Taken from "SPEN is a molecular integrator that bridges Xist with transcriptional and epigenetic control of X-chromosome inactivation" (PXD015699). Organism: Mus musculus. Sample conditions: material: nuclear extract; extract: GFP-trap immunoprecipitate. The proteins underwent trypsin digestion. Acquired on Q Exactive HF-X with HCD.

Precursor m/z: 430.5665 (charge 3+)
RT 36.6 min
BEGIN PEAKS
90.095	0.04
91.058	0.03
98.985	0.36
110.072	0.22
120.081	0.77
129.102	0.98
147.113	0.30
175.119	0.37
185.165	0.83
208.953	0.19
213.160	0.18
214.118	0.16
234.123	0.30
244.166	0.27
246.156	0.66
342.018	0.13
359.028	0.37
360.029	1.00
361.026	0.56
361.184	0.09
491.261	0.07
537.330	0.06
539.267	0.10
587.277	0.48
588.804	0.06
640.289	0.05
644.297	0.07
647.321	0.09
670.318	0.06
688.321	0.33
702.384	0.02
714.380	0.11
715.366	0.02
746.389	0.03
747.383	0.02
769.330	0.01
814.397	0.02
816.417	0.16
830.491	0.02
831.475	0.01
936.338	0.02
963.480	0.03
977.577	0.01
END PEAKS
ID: IVNFKTPEDAR (firm, 99%)
Mods: none
Theoretical neutral mass: 1288.6776 Da
Mass error: +0.1 ppm
Intensity explained: 45%
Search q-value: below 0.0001
Taxon: Mus musculus
Order taken from the database: P7-E8
Ion assignments: 175.119: y1; 246.156: y2; 361.184: y3; 587.277: y5; 688.321: y6; 816.417: y7; 963.480: y8; 539.267: y9^2; 588.804: y10^2; 213.160: b2; 670.318: y6-18; 185.165: a2; 214.118: int VN; 491.261: int NFKT; 120.081: immonium F